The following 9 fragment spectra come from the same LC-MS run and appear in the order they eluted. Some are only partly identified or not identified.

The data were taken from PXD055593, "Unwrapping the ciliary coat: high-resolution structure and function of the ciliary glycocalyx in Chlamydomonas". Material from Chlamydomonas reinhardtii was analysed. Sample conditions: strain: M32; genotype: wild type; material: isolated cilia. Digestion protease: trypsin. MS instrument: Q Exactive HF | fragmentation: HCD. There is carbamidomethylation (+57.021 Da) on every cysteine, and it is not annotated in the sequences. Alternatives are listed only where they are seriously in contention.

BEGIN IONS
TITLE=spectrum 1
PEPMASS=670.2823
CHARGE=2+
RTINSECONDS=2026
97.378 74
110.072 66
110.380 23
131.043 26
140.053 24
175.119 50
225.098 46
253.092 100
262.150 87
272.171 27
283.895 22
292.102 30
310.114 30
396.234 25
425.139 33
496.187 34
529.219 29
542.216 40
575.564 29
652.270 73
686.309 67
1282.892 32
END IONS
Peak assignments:
- 175.119: y1
- 262.150: y2
- 686.309: y6
- 253.092: b2
- 310.114: b3
- 425.139: b4
- 292.102: b3-H2O
- 225.098: a2
- 110.072: H immonium
Possible sequences:
#1 DHGDVEPPDDSR selected as M+1 (confidence 0.99)
Calculated mass: 1337.5484 Da | Bonds covered: 6 of 11 | Residues whose order the peaks leave open: D1-H2, V5-E6, P7-D10

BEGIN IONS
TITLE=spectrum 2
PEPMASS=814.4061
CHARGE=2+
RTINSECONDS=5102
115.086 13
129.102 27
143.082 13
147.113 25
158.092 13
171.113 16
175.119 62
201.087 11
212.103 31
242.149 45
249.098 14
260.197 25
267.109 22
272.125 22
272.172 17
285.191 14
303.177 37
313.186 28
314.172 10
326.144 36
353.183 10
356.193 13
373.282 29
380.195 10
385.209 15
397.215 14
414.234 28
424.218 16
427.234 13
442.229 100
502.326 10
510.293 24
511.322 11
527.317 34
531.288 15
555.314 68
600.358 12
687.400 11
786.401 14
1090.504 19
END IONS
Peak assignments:
- 175.119: y1
- 303.177: y3
- 531.288: y5
- 1090.504: y11
- 212.103: b2
- 326.144: b3
- 158.092: y1-NH3
- 414.234: int(NVLS)
Possible sequences:
#1 PNNVLSANATDLDAGR (confidence 0.60)

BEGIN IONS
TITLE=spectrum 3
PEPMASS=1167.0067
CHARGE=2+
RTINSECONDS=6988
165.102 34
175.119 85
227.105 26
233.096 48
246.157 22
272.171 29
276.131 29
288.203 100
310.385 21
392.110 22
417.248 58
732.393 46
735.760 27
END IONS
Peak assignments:
- 175.119: y1
- 288.203: y2
- 417.248: y3
- 732.393: y6
- 233.096: a2
- 392.110: int(EM(+15.99)D)
Possible sequences:
#1 EMFQEM(+15.99)DEDGSATITVDELR selected as M+1 (confidence 0.45)
#2 EM(+15.99)FQEMDEDGSATITVDELR selected as M+1 (confidence 0.15)
Too few site-determining ions to place the modification firmly.

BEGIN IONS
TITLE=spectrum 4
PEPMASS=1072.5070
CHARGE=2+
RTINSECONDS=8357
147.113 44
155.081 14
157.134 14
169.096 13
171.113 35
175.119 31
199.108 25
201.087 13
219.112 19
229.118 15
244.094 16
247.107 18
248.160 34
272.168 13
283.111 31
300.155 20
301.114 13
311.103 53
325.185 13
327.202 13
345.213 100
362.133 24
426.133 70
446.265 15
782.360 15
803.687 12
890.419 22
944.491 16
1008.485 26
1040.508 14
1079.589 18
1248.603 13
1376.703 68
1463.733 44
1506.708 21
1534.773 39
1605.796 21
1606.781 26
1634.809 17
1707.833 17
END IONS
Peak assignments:
- 147.113: y1
- 248.160: y2
- 345.213: y3
- 446.265: y4
- 782.360: y8
- 1376.703: y14
- 1463.733: y15
- 1534.773: y16
- 1605.796: y17
- 311.103: b2
- 426.133: b3
- 327.202: y3-H2O
- 247.107: b2-CH4SO
- 362.133: b3-CH4SO
- 1506.708: b15-CH4SO
- 283.111: a2
- 1040.508: parent-CH4SO++
- 169.096: int(PA)
- 171.113: int(TP-CO)
- 199.108: int(TP)
- 201.087: int(AE)
- 229.118: int(DL)
- 300.155: int(DLA)
Possible sequences:
#1 M(+15.99)YDLAASPAEILAADGATPTK with a sodium ion in place of a proton (+21.982 Da) (unlocalised) (confidence 0.90)

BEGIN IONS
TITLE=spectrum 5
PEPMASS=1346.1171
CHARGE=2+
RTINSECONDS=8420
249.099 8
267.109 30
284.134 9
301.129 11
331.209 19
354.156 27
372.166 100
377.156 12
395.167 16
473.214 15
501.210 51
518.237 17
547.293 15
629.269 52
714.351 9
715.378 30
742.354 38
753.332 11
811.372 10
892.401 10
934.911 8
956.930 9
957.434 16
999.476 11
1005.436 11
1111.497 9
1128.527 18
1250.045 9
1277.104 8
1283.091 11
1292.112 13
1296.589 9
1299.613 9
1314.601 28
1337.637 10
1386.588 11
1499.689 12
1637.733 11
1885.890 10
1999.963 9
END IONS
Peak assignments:
- 372.166: b3
- 501.210: b4
- 629.269: b5
- 742.354: b6
- 999.476: b9
- 1128.527: b10
- 956.930: b17++
- 1005.436: b18++
- 547.293: y5-CH4SO
- 715.378: y7-CH4SO
- 1499.689: y14-CH4SO
- 354.156: b3-H2O
- 811.372: b7-H2O
- 1111.497: b10-NH3
- 473.214: a4
- 249.099: int(HE-H2O)
- 267.109: int(HE)
- 301.129: int(YH)
- 377.156: int(HEQ-H2O)
- 395.167: int(HEQ)
- 957.434: b17++ isotope
Possible sequences:
#1 AYHEQLSVAEITNAAFEPASM(+15.99)MVK and a calcium ion in place of two protons (+37.947 Da), position not fixed by the fragments (confidence 0.20)
#2 AYHEQLSVAEITNAAFEPASMM(+15.99)VK with a calcium ion in place of two protons (+37.947 Da); the site is not settled (confidence 0.20)
Too few site-determining ions to place the modification firmly.

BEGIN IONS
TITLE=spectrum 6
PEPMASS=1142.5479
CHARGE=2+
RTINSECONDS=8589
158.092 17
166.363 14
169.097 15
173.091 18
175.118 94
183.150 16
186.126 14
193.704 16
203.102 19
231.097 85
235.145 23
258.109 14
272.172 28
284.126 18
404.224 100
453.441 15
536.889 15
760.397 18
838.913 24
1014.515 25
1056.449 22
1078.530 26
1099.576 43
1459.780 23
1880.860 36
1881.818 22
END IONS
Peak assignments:
- 175.118: y1
- 404.224: y3
- 760.397: y6
- 1099.576: y9
- 838.913: y13++
- 231.097: b2
- 1056.449: b8
- 1880.860: b15
- 158.092: y1-NH3
- 203.102: a2
- 258.109: int(EQ)
Possible sequences:
#1 TEYVDEYREPLEQLDTQR (confidence 0.90)
Calculated mass: 2283.0655 Da | Mass error: +6.9 ppm | Bonds covered: 7 of 17 | Source protein: Uncharacterized protein (CHLRE_11g467582v5, A0A2K3D7C7) | Protein positions: 138-155 | Organism: Chlamydomonas reinhardtii | Specificity: one end was not made by the enzyme | Residues whose order the peaks leave open: T1-E2, Y3-D5, E6-R8, P10-E12, Q13-D15, T16-Q17

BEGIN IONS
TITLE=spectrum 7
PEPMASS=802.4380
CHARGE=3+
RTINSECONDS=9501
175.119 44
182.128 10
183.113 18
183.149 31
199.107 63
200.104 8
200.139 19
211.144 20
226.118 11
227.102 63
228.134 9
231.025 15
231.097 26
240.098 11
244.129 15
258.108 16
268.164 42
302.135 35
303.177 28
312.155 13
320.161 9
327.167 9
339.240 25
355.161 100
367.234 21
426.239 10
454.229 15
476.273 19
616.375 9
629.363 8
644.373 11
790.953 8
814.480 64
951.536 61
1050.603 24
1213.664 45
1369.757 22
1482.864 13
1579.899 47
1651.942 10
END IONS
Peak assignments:
- 175.119: y1
- 303.177: y3
- 644.373: y6
- 814.480: y8
- 951.536: y9
- 476.273: y9++
- 1050.603: y10
- 1213.664: y11
- 1369.757: y13
- 1579.899: y15
- 227.102: b2
- 355.161: b3
- 454.229: b4
- 199.107: a2
- 327.167: a3
- 183.149: int(PL-CO)
- 200.139: int(QV-CO)
- 211.144: int(PL)
- 228.134: int(QV)
- 231.097: int(TE)
- 240.098: int(EQ-H2O)
- 258.108: int(EQ)
- 268.164: int(PLG)
- 302.135: int(TEA)
- 320.161: int(GVY)
- 367.234: int(PLGV)
- 629.363: int(PLGVYV)
Possible sequences:
#1 PEQVTEAAPLGVYVHGLVLEGAR (confidence 0.99)
Calculated mass: 2404.2751 Da | Mass error: +7.1 ppm | Bonds covered: 12 of 22 | Specificity: one end was not made by the enzyme | Residues whose order the peaks leave open: P1-E2, T5-A8, P9-L10, G11-V12, G16-L17, V18-E20, G21-A22

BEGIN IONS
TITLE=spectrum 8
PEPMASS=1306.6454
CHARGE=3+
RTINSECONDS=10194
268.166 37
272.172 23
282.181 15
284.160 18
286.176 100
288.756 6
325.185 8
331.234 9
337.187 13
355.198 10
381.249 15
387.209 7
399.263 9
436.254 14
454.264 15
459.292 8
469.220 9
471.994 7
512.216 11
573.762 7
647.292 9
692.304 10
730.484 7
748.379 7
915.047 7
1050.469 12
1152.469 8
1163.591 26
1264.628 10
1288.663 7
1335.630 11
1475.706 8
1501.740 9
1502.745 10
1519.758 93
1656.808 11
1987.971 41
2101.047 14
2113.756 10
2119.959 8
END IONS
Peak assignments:
- 272.172: y2
- 1163.591: y10
- 1264.628: y11
- 1519.758: y14
- 1656.808: y15
- 1987.971: y18
- 2101.047: y19
- 286.176: b3
- 399.263: b4
- 1501.740: y14-H2O
- 1502.745: y14-NH3
- 268.166: b3-H2O
- 381.249: b4-H2O
- 282.181: int(LPA)
- 284.160: int(PVS)
- 469.220: int(PFSH)
- 692.304: int(PVSMNY)
Possible sequences:
#1 SVVLPAVPVSMNYTN(+0.98)EDIPFSHPSATPLTSCYGLPR (confidence 0.30)
#2 SVVLPAVPVSMNYTNEDIPFSHPSATPLTSCYGLPR selected as M+1 (confidence 0.30)
#3 SVVLPAVPVSMN(+0.98)YTNEDIPFSHPSATPLTSCYGLPR (confidence 0.30)
Deamidation and a 13C precursor both add about 1 Da.
Source protein: Uncharacterized protein (CHLRE_03g176600v5, A0A2K3DXH3) | Protein positions: 37-72 | Organism: Chlamydomonas reinhardtii

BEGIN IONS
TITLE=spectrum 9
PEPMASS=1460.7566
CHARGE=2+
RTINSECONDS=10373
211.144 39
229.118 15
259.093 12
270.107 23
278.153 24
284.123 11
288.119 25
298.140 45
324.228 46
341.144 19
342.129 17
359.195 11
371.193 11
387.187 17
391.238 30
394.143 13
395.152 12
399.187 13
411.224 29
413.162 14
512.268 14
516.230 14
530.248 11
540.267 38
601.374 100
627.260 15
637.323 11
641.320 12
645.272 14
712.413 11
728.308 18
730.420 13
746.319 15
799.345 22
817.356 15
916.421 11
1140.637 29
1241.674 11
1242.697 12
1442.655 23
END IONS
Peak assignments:
- 278.153: y2
- 391.238: y3
- 601.374: y5
- 730.420: y6
- 1140.637: y10
- 1241.674: y11
- 288.119: b3
- 387.187: b4
- 516.230: b5
- 645.272: b6
- 746.319: b7
- 817.356: b8
- 916.421: b9
- 712.413: y6-H2O
- 270.107: b3-H2O
- 627.260: b6-H2O
- 728.308: b7-H2O
- 799.345: b8-H2O
- 359.195: a4
- 211.144: int(PI)
- 229.118: int(VE)
- 259.093: int(EE)
- 298.140: int(PAE)
- 324.228: int(PIL)
- 371.193: int(DIAA)
- 394.143: int(MFD)
- 399.187: int(TPAE)
- 411.224: int(PAEL)
- 540.267: int(PAELE)
- 637.323: int(PAELEP)
Possible sequences:
#1 ATDVEETAVMFDIAALTPAELEPILMK selected as M+2 (confidence 0.99)
Calculated mass: 2917.4704 Da | Bonds covered: 13 of 26 | Residues whose order the peaks leave open: A1-D3, M10-L16, P18-L21, P23-I24, M26-K27